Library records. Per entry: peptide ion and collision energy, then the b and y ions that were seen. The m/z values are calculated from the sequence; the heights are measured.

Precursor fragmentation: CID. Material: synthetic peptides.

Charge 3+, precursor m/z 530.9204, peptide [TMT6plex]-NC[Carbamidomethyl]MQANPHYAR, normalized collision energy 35
* 175.1190 -> 80 = y1
* 246.1561 -> 80 = y2
* 273.6428 -> 200 = y4 2+
* 322.1692 -> 440 = y5 2+
* 344.2131 -> 30 = b1
* 379.1906 -> 100 = y6 2+
* 409.2194 -> 480 = y3
* 414.7092 -> 80 = y7 2+
* 478.7385 -> 40 = y8 2+
* 504.2438 -> 490 = b2
* 544.2587 -> 20 = y9 2+
* 546.2783 -> 170 = y4
* 591.7709 -> 150 = b8 2+
* 624.2740 -> 10 = y10 2+
* 635.2842 -> 300 = b3
* 643.3311 -> 1000 = y5
* 673.3026 -> 120 = b9 2+
* 708.8212 -> 120 = b10 2+
* 757.3740 -> 270 = y6
* 763.3428 -> 200 = b4
* 828.4111 -> 210 = y7
* 834.3799 -> 200 = b5
* 948.4229 -> 220 = b6
* 956.4697 -> 30 = y8

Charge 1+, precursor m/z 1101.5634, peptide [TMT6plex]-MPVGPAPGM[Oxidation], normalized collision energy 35
* 320.1275 -> 50 = y3
* 361.2107 -> 110 = b1
* 458.2635 -> 40 = b2
* 488.2173 -> 40 = y5
* 545.2388 -> 110 = y6
* 557.3318 -> 380 = b3
* 614.3533 -> 230 = b4
* 711.4061 -> 40 = b5
* 741.3600 -> 1000 = y8
* 782.4432 -> 930 = b6
* 879.4960 -> 20 = b7
* 936.5175 -> 210 = b8

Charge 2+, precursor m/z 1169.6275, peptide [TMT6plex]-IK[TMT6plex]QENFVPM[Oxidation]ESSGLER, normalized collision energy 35
* 648.3311 -> 177 = y6
* 700.5121 -> 59 = b2
* 957.6133 -> 471 = b4
* 998.5040 -> 118 = y15 2+
* 1021.4619 -> 412 = y9
* 1071.6562 -> 118 = b5
* 1120.5303 -> 177 = y10
* 1218.7247 -> 177 = b6
* 1267.5988 -> 59 = y11
* 1317.7931 -> 1000 = b7
* 1381.6416 -> 59 = y12
* 1638.7428 -> 59 = y14
* 1690.9238 -> 59 = b10

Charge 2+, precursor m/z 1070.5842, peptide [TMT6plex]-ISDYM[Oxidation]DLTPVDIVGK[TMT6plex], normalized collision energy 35
* 343.2543 -> 107 = b1
* 376.2757 -> 107 = y1
* 430.2863 -> 36 = b2
* 433.2972 -> 286 = y2
* 532.3656 -> 179 = y3
* 545.3132 -> 643 = b3
* 645.4497 -> 607 = y4
* 708.3766 -> 143 = b4
* 760.4766 -> 179 = y5
* 855.4120 -> 71 = b5
* 859.5450 -> 36 = y6
* 956.5978 -> 1000 = y7
* 970.4389 -> 500 = b6
* 1057.6455 -> 143 = y8
* 1083.5229 -> 107 = b7
* 1170.7295 -> 750 = y9
* 1184.5707 -> 357 = b8
* 1285.7565 -> 107 = y10
* 1380.6919 -> 36 = b10
* 1432.7919 -> 143 = y11
* 1495.7188 -> 214 = b11
* 1595.8552 -> 179 = y12
* 1608.8029 -> 36 = b12
* 1707.8712 -> 71 = b13
* 1797.9142 -> 71 = y14

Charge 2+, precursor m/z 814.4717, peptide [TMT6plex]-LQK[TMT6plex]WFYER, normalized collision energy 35
* 304.1616 -> 20 = y2
* 343.2543 -> 160 = b1
* 400.6899 -> 20 = y5 2+
* 467.2249 -> 80 = y3
* 471.3128 -> 90 = b2
* 507.8287 -> 150 = b4 2+
* 579.3189 -> 40 = y6 2+
* 581.3629 -> 380 = b5 2+
* 614.2933 -> 120 = y4
* 643.3481 -> 140 = y7 2+
* 662.8945 -> 310 = b6 2+
* 727.4158 -> 1000 = b7 2+
* 800.3726 -> 290 = y5
* 828.5707 -> 140 = b3
* 1014.6501 -> 140 = b4
* 1157.6305 -> 150 = y6
* 1161.7185 -> 140 = b5
* 1285.6891 -> 280 = y7
* 1324.7819 -> 100 = b6
* 1453.8243 -> 580 = b7

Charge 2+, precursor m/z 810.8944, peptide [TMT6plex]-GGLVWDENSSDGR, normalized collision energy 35
* 232.1404 -> 150 = y2
* 287.1917 -> 40 = b1
* 344.2131 -> 80 = b2
* 347.1674 -> 10 = y3
* 434.1994 -> 10 = y4
* 457.2972 -> 310 = b3
* 521.2314 -> 40 = y5
* 556.3656 -> 420 = b4
* 635.2744 -> 230 = y6
* 742.4449 -> 160 = b5
* 764.3170 -> 890 = y7
* 857.4719 -> 1000 = b6
* 879.3439 -> 120 = y8
* 986.5145 -> 210 = b7
* 1065.4232 -> 270 = y9
* 1100.5574 -> 80 = b8
* 1164.4916 -> 130 = y10
* 1187.5895 -> 50 = b9
* 1274.6215 -> 30 = b10
* 1277.5757 -> 30 = y11
* 1334.5972 -> 40 = y12
* 1389.6484 -> 710 = b11
* 1446.6698 -> 60 = b12

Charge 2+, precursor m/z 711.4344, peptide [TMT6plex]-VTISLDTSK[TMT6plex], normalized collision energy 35
* 329.2386 -> 290 = b1
* 376.2757 -> 120 = y1
* 430.2863 -> 270 = b2
* 463.3078 -> 120 = y2
* 543.3704 -> 240 = b3
* 564.3555 -> 1000 = y3
* 630.4024 -> 230 = b4
* 679.3824 -> 360 = y4
* 743.4865 -> 110 = b5
* 792.4664 -> 180 = y5
* 858.5134 -> 950 = b6
* 879.4985 -> 600 = y6
* 959.5611 -> 80 = b7
* 992.5825 -> 230 = y7
* 1046.5931 -> 50 = b8
* 1093.6302 -> 660 = y8